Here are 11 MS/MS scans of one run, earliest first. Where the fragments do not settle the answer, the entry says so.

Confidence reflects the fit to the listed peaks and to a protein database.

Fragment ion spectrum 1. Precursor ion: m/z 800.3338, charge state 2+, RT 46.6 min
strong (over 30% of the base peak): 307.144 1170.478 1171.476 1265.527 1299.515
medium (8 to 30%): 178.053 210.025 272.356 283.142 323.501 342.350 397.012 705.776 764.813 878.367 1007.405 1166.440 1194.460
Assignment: ATQEYEAEYSVC[+57.0215]K, carrying a sodium ion in place of a proton (+21.982 Da) at an undetermined site - 90%
From protein: Complement component C9 (c9, A0A1S3LT49)
Measured neutral mass: 1598.653 Da
Explained peaks:
307.144,y2
1171.476,y9 isotope
1299.515,y10
1170.478,y9
1007.405,y8
764.813,y12++
1194.460,b10
705.776,y11-NH3++
878.367,y7
283.142,b3-H2O

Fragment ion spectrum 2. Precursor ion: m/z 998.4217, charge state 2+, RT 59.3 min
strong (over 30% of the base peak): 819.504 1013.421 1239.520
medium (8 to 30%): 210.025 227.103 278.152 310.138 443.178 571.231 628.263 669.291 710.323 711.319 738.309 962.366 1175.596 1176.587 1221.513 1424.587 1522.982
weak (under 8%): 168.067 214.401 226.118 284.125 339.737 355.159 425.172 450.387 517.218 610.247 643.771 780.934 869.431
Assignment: AGPETDGQPEGGTEFEDMK isolated at M+1 - 90%
Chemical formula: C82H123N21O35S
Share of listed intensity explained: 56%
From protein: von Willebrand factor (vwf, A0ABM3CDC4)
Measured neutral mass: 1994.829 Da (M+1 peak)
Explained peaks:
1239.520,y11
1013.421,y9
227.103,int PE
1221.513,y11-H2O
278.152,y2
571.231,b6
628.263,b7
1424.587,y13
443.178,int PETD
738.309,b8-H2O
669.291,y5
610.247,b7-H2O
355.159,b4
284.125,int GPE
226.118,b3

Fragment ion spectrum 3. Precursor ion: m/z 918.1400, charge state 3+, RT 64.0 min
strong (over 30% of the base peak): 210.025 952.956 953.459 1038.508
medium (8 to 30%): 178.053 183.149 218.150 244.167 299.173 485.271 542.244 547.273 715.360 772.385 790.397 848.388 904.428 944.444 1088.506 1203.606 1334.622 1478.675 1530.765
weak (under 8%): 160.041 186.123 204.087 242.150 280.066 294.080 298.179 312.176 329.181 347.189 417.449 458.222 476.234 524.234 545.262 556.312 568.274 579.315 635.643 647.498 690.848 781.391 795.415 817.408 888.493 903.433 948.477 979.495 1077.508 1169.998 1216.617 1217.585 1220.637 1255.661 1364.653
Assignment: LQGLKDQVNSHPVMAVQDAYAGPSPK isolated at M+2 - 90%
Chemical formula: C120H192N34O38S
Share of listed intensity explained: 19%
From protein: Inter-alpha-trypsin inhibitor heavy chain H3 isoform X1 (LOC106565161, A0A1S3L906)
Measured neutral mass: 2751.398 Da (M+2 peak)
Explained peaks:
772.385,y8-H2O
790.397,y8
1530.765,y15
299.173,b3
1334.622,y13
485.271,y5
1203.606,y12
244.167,y2
556.312,y6
242.150,b2
1220.637,b11

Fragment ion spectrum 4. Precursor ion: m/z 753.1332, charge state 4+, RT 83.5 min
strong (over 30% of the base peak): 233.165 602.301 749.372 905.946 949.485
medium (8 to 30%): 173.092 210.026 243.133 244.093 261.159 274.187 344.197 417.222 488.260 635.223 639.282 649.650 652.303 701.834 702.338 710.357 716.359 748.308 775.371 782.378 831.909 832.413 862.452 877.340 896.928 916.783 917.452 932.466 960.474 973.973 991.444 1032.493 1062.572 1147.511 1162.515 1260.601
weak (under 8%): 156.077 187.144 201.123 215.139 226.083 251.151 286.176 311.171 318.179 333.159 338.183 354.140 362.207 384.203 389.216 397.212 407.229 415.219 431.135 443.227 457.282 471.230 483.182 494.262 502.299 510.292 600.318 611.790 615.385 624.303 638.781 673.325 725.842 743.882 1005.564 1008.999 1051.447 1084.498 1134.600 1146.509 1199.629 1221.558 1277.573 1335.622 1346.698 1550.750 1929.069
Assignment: IFTLNHSMRPHNDVFHISIFNAAGNR isolated at M+1 - 90%
Chemical formula: C134H202N42O36S
Share of listed intensity explained: 54%
From protein: Complement C4 (LOC106573398, A0ABM3EVL7)
Measured neutral mass: 3008.504 Da (M+1 peak)
Explained peaks:
949.485,y9
749.372,y7
602.301,y6
233.165,a2
1062.572,y10
862.452,y8
782.378,b13++
832.413,b14++ isotope
261.159,b2
488.260,y5
417.222,y4
831.909,b14++
973.973,b16++
916.783,y24+++
896.928,b15-NH3++
344.197,b3-H2O
932.466,y9-NH3
716.359,b18+++
649.650,b16+++
362.207,b3
215.139,int TL
187.144,int TL-CO
1199.629,y11
201.123,int IS
338.183,int HIS
600.318,y11++
251.151,int HI
1346.698,y12
384.203,int VFH
457.282,b4-H2O
471.230,y5-NH3

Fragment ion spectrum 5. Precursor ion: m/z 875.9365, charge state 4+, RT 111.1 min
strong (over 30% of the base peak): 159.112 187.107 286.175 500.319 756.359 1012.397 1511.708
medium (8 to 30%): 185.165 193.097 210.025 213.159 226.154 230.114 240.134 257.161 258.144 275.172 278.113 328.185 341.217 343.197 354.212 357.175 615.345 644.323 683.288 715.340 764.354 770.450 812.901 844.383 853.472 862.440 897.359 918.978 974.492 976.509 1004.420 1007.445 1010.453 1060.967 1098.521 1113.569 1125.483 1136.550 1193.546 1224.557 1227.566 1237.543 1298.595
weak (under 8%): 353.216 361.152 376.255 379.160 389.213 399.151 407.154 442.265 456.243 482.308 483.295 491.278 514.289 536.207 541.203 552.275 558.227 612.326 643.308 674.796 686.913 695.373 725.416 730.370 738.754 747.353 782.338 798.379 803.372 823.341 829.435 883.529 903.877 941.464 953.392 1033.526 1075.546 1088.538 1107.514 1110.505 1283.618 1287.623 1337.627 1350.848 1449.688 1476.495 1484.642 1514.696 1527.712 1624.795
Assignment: SVVLDQANNFQAM[+15.9949]TQLVIPEGDHFVDDPKQK isolated at M+1 - 99%
Chemical formula: C153H239N41O51S
Share of listed intensity explained: 57%
Measured neutral mass: 3499.717 Da (M+1 peak)
Explained peaks:
500.319,y4
286.175,b3
187.107,b2
756.359,y13++
1511.708,y13
159.112,a2
213.159,int VL
230.114,int TQ
185.165,int VL-CO
258.144,y2-NH3
357.175,y6-NH3++
1098.521,y19-NH3++
275.172,y2
354.212,int PKQ
812.901,y14++
257.161,y2-H2O
226.154,int PK
1113.569,y9
615.345,y5
862.440,y15++
976.509,y8
343.197,int TQL
974.492,y17-NH3++
341.217,int QLV
918.978,y16++
328.185,int VLD
399.151,int PEGD
941.464,b9
442.265,int TQLV
1088.538,b10
514.289,b5
730.370,y6
1624.795,y14
1287.623,b12
456.243,int VLDQ
1033.526,y18++
643.308,y11++
829.435,y7
536.207,int PEGDH
695.373,b7-H2O
747.353,y13-H2O++
483.295,y4-NH3
482.308,y4-H2O

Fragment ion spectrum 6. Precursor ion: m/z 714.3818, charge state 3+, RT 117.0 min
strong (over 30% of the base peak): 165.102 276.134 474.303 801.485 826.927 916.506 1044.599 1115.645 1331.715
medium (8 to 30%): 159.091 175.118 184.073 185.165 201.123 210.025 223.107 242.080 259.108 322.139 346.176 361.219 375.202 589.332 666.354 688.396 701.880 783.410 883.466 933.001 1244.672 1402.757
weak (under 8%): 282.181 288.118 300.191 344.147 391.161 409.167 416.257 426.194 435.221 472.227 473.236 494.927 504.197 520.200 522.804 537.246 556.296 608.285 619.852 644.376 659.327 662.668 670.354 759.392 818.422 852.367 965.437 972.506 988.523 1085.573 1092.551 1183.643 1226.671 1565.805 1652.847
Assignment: FQVISYASQ[+0.9840]AKDIVDIVSR isolated at M+1 - 90%
Chemical formula: C96H154N24O31
Share of listed intensity explained: 77%
From protein: C3/C5 convertase (si:ch1073-280e3.1, A0A1S3NRD5)
Measured neutral mass: 2140.124 Da (M+1 peak)
Explained peaks:
276.134,b2
916.506,y8
474.303,y4
826.927,y15++
1044.599,y9
1331.715,y12
801.485,y7
1115.645,y10
259.108,b2-NH3
688.396,y6
883.466,y16++
1402.757,y13
589.332,y5
375.202,b3
933.001,y17++
201.123,int IS
701.880,y13++
175.118,y1
783.410,y14++
1244.672,y11
322.139,int SYA
666.354,y12++
361.219,y3
1652.847,y15
818.422,y15-NH3++
988.523,y18-NH3++
300.191,int VIS
288.118,int ASQ[+0.9840]
282.181,int VIS-H2O
1565.805,y14
1226.671,y11-H2O
522.804,y9++
435.221,int ISYA

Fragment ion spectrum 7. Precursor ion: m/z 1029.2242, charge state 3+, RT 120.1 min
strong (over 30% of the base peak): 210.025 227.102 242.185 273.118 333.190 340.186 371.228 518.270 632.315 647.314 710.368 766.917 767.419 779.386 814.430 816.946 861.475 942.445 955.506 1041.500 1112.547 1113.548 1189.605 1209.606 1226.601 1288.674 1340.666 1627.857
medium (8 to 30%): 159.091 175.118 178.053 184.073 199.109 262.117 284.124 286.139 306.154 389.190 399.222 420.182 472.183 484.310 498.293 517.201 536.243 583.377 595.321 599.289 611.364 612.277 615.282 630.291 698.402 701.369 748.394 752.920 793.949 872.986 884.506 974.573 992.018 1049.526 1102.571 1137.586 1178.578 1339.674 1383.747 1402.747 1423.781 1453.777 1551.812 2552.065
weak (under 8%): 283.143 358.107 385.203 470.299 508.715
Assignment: IKELVDSVPAHTELVLLNAVYFNGQWK isolated at M+2 - 99%
Chemical formula: C144H223N35O40
Share of listed intensity explained: 44%
From protein: Plasma protease C1 inhibitor (LOC106602690, A0A1S3RGH0)
Measured neutral mass: 3084.651 Da (M+2 peak)
Explained peaks:
942.445,y7
1226.601,y10
518.270,y4
767.419,b7-H2O
779.386,y6
1041.500,y8
371.228,b3
1113.548,y9 isotope
766.917,b14++
710.368,b13++
242.185,b2
333.190,y2
1112.547,y9
632.315,y5
884.506,b8
1339.674,y11
872.986,b16++
1551.812,y13
536.243,int PAHTE
583.377,b5
615.282,y5-NH3
595.321,b11++
262.117,int FN
159.091,imm(W)
698.402,b6
701.369,b13-H2O++
484.310,b4
306.154,int PAH

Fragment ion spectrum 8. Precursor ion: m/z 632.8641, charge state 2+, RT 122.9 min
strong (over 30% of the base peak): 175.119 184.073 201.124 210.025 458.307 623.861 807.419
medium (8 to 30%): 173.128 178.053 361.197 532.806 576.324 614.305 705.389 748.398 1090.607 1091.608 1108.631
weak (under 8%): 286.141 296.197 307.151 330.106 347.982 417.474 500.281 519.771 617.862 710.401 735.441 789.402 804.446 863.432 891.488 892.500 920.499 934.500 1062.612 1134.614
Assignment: no reliable match
Measured neutral mass: 1263.714 Da

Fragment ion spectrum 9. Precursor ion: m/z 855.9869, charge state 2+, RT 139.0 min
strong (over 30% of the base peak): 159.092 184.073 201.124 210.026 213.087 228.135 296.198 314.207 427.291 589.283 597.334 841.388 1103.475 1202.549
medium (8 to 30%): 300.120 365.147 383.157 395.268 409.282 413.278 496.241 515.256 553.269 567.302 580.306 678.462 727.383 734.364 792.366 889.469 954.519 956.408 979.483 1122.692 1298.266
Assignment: SLILVGLAQNLPDSTLG - 85%
Chemical formula: C76H131N19O25
Share of listed intensity explained: 36%
Measured neutral mass: 1709.959 Da
Peptide ends: one end was not made by the enzyme
Explained peaks:
314.207,b3
201.124,b2
589.283,y6
296.198,b3-H2O
427.291,b4
300.120,int PDS
409.282,b4-H2O
1122.692,b11
678.462,b7-H2O

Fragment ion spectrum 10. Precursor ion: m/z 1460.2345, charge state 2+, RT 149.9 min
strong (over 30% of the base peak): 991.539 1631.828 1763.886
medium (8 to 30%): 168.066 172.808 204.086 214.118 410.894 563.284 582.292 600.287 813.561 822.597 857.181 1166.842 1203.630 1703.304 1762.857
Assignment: GTEAAAVTTIEIMPMSLPDTIMLNRPF - 60%
Measured neutral mass: 2918.454 Da
Explained peaks:
1631.828,y14
991.539,y8
582.292,b7-H2O
1203.630,y10
1762.857,y15
600.287,b7
214.118,int AAA

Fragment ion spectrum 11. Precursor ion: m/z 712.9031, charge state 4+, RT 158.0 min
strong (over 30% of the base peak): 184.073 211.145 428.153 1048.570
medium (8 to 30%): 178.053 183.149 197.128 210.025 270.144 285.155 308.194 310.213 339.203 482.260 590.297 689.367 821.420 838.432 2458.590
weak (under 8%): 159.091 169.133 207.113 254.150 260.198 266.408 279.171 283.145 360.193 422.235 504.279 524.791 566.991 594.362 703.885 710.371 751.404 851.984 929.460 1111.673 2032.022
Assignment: STVPVYFTVVPLVIGNIPIQVEAYTK isolated at M+1 - 55%
Measured neutral mass: 2847.583 Da (M+1 peak)
Explained peaks:
1048.570,y9
838.432,y7
310.213,int VPL
270.144,b3-H2O
339.203,int PIQ
821.420,y7-NH3
285.155,int IGN
482.260,y4
360.193,int PVY
594.362,int PLVIGN
524.791,y9++
710.371,y6

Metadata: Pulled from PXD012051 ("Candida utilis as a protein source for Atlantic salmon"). Sample species: Salmo salar. Plasma diluted to 40 µg protein, in-solution trypsin digestion, ZipTip C18 cleanup; nanoLC on 50 cm Acclaim PepMap C18 coupled to Q Exactive, DDA top-10 HCD, label-free MS1 quantification with MaxQuant. Sample conditions: material: blood plasma. The digestion used trypsin. MS used: Q Exactive.